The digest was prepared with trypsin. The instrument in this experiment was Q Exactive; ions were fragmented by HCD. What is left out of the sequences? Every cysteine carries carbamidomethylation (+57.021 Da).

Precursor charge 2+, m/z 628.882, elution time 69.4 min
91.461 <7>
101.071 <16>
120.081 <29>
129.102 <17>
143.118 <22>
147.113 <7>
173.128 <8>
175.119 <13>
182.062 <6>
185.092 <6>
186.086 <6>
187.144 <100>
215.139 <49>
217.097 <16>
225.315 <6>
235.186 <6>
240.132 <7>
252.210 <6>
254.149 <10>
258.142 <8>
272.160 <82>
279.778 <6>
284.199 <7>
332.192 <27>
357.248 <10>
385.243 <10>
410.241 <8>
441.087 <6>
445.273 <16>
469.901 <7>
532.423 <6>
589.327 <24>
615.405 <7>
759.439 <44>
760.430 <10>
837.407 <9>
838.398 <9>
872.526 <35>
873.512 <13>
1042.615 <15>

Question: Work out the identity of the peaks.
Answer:
m/z 187.144: a2
m/z 272.160: b3
m/z 215.139: b2
m/z 759.439: y8
m/z 872.526: y9
m/z 332.192: y3
m/z 589.327: y6
m/z 129.102: y1-H2O
m/z 445.273: y4
m/z 101.071: Q immonium
m/z 1042.615: y11
m/z 357.248: a4
m/z 385.243: b4
m/z 254.149: b3-H2O
m/z 258.142: y2-NH3
m/z 147.113: y1
m/z 186.086: int. GQ

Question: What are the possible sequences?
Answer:
#1 TLGILGLGSIGQK, firm, 99%

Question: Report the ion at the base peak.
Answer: It is a2 at m/z 187.144: the first 2 residues (TL), charge 1+, minus CO.

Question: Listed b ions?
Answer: b2, b3 and b4.

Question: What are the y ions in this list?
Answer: y1, y3, y4, y6, y8, y9 and y11.

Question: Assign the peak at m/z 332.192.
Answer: The ion y3 accounts for m/z 332.192: the last 3 residues (GQK), charge 1+.